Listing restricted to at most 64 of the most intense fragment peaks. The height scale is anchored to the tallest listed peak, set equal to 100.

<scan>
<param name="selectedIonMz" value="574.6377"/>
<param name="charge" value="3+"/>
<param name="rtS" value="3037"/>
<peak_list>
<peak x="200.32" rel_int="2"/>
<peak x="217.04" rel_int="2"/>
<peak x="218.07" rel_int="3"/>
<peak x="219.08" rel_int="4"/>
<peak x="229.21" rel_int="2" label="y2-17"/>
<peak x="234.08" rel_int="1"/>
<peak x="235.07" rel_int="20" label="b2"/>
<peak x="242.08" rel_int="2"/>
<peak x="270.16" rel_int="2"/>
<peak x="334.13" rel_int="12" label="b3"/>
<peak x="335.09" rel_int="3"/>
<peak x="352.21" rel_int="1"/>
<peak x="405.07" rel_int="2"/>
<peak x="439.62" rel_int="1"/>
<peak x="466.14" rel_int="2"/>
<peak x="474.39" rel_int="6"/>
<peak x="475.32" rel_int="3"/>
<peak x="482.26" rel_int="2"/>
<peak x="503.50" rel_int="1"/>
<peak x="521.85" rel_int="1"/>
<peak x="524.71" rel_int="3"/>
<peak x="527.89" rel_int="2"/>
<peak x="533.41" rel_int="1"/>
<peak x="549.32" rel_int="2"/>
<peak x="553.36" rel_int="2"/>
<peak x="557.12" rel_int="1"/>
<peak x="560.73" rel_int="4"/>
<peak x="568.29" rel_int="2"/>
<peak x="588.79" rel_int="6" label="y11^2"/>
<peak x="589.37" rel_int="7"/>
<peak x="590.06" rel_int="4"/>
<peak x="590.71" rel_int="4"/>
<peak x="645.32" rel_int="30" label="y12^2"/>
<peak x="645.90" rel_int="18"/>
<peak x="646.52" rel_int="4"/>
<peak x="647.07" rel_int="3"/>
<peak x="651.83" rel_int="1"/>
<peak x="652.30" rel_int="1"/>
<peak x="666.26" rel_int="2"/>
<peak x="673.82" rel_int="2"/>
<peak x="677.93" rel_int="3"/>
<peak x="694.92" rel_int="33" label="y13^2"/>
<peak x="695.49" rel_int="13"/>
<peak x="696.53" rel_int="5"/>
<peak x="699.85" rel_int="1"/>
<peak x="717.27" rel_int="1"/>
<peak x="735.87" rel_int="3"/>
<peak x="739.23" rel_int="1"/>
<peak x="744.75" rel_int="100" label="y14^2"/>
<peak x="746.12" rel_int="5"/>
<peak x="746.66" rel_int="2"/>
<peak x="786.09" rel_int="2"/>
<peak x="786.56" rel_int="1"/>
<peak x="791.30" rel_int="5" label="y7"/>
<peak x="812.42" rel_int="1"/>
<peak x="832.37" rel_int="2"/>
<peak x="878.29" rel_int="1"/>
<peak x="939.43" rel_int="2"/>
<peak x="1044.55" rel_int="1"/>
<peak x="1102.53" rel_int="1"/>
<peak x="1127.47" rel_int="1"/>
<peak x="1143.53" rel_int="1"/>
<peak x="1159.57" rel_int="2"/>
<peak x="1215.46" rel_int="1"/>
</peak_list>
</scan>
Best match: SM[Oxidation]VVIGGDREIGFVAR, very high
PTMs: oxidation on M2 | Error: -1.0 ppm | Share of listed intensity explained: 58% | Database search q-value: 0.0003

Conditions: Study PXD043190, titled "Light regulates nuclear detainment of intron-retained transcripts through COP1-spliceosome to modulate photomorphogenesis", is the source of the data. Organism of origin: Arabidopsis thaliana. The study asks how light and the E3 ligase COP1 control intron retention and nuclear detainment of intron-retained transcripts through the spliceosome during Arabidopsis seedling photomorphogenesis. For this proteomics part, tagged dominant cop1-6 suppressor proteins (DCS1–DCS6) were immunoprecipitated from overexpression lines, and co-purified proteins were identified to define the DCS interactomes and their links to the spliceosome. Sample conditions: genotype: DCS5 overexpression (YFP tag); treatment: immunoprecipitation bait DCS5 (YFP tag). Proteolysis was carried out with trypsin. MS instrument: Orbitrap Fusion | fragmentation: HCD. Expect fragment mass errors of up to 0.5 m/z.